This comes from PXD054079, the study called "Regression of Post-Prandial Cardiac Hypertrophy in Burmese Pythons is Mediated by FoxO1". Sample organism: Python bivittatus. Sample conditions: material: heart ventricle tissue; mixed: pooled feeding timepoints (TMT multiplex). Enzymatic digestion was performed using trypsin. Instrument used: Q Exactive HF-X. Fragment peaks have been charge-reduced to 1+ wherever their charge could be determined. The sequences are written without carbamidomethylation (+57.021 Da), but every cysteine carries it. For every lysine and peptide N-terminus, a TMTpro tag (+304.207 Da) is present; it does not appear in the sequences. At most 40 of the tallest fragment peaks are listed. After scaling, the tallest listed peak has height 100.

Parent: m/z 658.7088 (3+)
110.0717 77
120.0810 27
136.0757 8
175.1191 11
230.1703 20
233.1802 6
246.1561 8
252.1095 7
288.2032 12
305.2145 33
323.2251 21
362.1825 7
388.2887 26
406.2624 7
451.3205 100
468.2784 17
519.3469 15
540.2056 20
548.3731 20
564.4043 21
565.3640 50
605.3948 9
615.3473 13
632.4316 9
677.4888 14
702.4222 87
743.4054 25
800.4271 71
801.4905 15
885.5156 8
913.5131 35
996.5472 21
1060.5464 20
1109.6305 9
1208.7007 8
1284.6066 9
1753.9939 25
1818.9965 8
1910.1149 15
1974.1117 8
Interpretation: YFQGLM(ox)LVHNK
ID confidence: 99%
PTMs: oxidation on M6 | Backbone bonds with an ion: 10 of 10 | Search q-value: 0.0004 | Species: Python bivittatus | Order not shown by the fragments: none
Peak identities:
y_1 451.3205
y_2 565.3640
y_3 702.4222
y_4 801.4905
b_1 468.2784
b_2 615.3473
b_3 743.4054
b_4 800.4271
b_5 913.5131
b_6 1060.5464
b_6-CH4SO 996.5472
b_7-CH4SO 1109.6305
b_8-CH4SO 1208.7007
a_5 885.5156
p 1974.1117
int HN 252.1095
imm H 110.0717
imm F 120.0810
imm Y 136.0757
intact tag 305.2145